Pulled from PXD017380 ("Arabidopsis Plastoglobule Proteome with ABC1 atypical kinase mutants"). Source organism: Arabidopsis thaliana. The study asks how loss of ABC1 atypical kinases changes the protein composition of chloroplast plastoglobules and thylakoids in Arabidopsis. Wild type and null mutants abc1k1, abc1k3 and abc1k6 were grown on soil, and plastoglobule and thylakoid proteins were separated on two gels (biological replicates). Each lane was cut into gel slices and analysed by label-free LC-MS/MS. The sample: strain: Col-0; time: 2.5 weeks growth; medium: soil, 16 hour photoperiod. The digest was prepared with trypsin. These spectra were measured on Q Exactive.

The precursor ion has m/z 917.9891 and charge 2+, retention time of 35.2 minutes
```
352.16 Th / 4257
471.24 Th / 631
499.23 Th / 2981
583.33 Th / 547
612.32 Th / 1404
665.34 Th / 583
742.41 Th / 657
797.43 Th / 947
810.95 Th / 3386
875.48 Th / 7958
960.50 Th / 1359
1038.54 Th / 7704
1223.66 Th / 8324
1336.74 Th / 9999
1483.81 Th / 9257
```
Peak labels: {"1336.74": "y11", "1483.81": "y12", "1223.66": "y10", "875.48": "y8", "1038.54": "y9", "810.95": "y13++", "499.23": "b4", "612.32": "b5", "960.50": "b7", "797.43": "b6", "742.41": "y12++", "471.24": "a4", "665.34": "y6"}
Assignment: DVHFLK[Carbamidomethyl]YPIYVGGNR
Match confidence: good, 90%
Other contenders: nothing close
Monoisotopic mass: 1833.9526 Da | Matched intensity: 92% | Bond coverage: 7 of 14 | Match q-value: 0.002 | Order taken from the database: D1-V2, P8-I9, Y10-R15